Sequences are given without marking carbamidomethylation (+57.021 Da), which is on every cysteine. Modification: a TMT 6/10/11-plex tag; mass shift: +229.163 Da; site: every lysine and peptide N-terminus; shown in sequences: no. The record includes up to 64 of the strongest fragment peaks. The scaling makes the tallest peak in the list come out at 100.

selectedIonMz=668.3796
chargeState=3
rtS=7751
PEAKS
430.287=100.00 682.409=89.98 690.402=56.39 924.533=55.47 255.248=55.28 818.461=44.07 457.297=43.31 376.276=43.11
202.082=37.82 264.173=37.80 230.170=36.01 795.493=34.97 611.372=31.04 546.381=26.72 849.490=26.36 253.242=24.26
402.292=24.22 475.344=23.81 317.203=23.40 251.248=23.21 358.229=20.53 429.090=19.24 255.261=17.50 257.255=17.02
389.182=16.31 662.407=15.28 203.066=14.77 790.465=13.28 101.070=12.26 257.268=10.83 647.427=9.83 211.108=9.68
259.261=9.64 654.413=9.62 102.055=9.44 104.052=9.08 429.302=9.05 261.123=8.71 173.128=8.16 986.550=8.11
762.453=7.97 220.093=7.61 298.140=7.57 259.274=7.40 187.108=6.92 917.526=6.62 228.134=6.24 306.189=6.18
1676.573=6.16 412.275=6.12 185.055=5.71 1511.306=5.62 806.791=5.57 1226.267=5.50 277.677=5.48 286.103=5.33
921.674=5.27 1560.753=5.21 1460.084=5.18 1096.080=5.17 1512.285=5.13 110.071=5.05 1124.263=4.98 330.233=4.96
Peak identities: {"y1 +K": 376.276, "y2 +V": 475.344, "y3 +A": 546.381, "y4 +T": 647.427, "y5 +D": 762.453, "y6 +S": 849.490, "b1 +Q": 358.229, "b2 +V": 457.297, "b4 +PG": 611.372, "b5 +A": 682.409, "b6 +I": 795.493, "b7 +E": 924.533, "a1": 330.233, "a2": 429.302, "a5": 654.413, "Imm-Q": 101.070, "Imm-E": 102.055, "Imm-M": 104.052, "cleaved tag": 230.170}
Best hit: QVPGAIEMVSDTAVK
Confidence in the match: firm
Monoisotopic mass: 2002.1175 Da | Error: -0.2 ppm | Bonds covered: 12 of 14 | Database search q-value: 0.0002 | Protein match: Apolipoprotein Ba (A0A3Q2DN84) | Residues: 91-105 | Organism: Cyprinodon variegatus | Observed mass: 2002.117 Da | Residues the ladder does not order: P3-G4, M8-V9

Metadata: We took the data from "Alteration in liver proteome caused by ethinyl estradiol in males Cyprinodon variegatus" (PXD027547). Derived from Cyprinodon variegatus. Sample details: run type: fraction series; material: liver; sex: male; TMT mix: 5 ethinyl estradiol 100 ng/L pools and 5 solvent control (DMSO) pools; time: 7 days exposure. The proteins underwent trypsin digestion. The experiment used LTQ Orbitrap Elite as its mass spectrometer.